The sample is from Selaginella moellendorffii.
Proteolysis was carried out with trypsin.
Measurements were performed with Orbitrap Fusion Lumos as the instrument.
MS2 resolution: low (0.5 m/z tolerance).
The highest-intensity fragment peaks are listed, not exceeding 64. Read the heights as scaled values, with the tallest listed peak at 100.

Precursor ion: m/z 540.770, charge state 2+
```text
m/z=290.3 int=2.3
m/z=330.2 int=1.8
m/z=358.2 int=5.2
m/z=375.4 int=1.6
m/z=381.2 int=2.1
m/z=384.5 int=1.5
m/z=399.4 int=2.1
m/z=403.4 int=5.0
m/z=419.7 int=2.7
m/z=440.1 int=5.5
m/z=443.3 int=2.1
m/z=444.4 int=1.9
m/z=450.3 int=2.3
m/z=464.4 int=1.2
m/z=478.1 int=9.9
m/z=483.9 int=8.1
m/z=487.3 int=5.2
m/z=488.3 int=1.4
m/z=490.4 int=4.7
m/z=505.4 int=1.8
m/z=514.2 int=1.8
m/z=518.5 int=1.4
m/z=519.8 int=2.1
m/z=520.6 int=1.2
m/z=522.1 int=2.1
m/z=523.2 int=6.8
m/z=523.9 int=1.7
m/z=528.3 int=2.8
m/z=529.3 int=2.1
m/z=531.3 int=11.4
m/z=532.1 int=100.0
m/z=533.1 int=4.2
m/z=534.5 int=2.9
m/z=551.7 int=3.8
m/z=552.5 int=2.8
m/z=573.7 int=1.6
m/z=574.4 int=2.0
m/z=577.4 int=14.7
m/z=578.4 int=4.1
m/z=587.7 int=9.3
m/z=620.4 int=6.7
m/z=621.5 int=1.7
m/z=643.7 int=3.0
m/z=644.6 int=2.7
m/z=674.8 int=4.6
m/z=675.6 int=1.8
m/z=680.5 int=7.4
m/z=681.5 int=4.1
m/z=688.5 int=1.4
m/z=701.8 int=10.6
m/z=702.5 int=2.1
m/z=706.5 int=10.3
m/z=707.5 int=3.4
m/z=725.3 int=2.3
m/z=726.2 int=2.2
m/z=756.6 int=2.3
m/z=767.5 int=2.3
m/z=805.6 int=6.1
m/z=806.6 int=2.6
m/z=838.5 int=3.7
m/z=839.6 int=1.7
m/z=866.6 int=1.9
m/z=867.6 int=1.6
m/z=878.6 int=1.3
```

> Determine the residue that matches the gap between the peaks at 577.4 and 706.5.
The observed gap, 129.1, agrees with the residue mass of glutamate (E), 129.0.

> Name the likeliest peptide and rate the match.
QFVESSIDR, almost certain, 99%

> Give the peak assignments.
290.3: y2
403.4: y3
490.4: y4
577.4: y5
706.5: y6
805.6: y7
358.2: b3-NH3
487.3: b4-NH3
532.1: p-H2O++
488.3: b4-NH3 isotope
578.4: y5 isotope
707.5: y6 isotope
806.6: y7 isotope

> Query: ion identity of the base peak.
Assignment for m/z 532.1: p-H2O++, i.e. the whole peptide after loss of water.

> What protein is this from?
NADP-dependent oxidoreductase domain-containing protein (SELMODRAFT_92083, D8RFK5), residues 129 to 137; the same sequence is also encoded elsewhere (other genes: 1).

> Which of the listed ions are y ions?
y2, y3, y4, y5, y6 and y7.

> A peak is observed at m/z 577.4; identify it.
At m/z 577.4: y5, corresponding to the last 5 residues (SSIDR), charge 1+.